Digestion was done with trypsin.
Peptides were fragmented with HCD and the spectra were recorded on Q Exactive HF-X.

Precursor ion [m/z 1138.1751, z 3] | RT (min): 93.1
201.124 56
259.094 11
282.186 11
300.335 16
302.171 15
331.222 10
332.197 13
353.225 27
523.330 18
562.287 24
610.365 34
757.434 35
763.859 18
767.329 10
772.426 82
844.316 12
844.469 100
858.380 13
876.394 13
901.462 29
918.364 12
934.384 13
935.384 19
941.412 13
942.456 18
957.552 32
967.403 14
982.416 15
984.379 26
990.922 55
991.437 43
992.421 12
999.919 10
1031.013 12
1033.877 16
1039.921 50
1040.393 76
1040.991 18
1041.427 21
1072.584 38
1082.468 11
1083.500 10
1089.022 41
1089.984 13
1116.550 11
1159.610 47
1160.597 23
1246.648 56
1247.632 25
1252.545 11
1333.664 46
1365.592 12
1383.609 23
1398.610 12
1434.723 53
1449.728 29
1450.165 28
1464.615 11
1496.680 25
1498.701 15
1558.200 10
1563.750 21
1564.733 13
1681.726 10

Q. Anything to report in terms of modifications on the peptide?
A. Yes. Mods: phosphorylation on S15 and a heavy SILAC label on R32.

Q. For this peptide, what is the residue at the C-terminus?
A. Arginine, R.

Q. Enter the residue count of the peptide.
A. Residue count: 32.

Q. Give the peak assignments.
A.
282.186 → y2 +TR[+6.0201]
353.225 → y3 +A
523.330 → y5 +GI
610.365 → y6 +S
757.434 → y7 +F
844.469 → y8 +S
957.552 → y9 +I
1072.584 → y10 +D
1159.610 → y11 +S
1246.648 → y12 +S
1333.664 → y13 +S
1434.723 → y14 +T
1563.750 → y15 +E
201.124 → b2 +SL
302.171 → b3 +T
858.380 → b8
1082.468 → b10 +SH
1383.609 → b13 +TEA
1496.680 → b14 +I
1365.592 → b13-H2O
876.394 → b17-H3PO4++
991.437 → b19-H3PO4++

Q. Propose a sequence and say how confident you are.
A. SLTDPSQESHTEAIS[+79.9663]DAETSSSDISFSGIATR[+6.0201], 0.90

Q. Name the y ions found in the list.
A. y2, y3, y5, y6, y7, y8, y9, y10, y11, y12, y13, y14 and y15.

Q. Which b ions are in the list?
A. b2, b3, b8, b10, b13 and b14.

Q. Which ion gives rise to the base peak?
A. For m/z 844.469, the assignment is y8: the last 8 residues (SFSGIATR), charge 1+.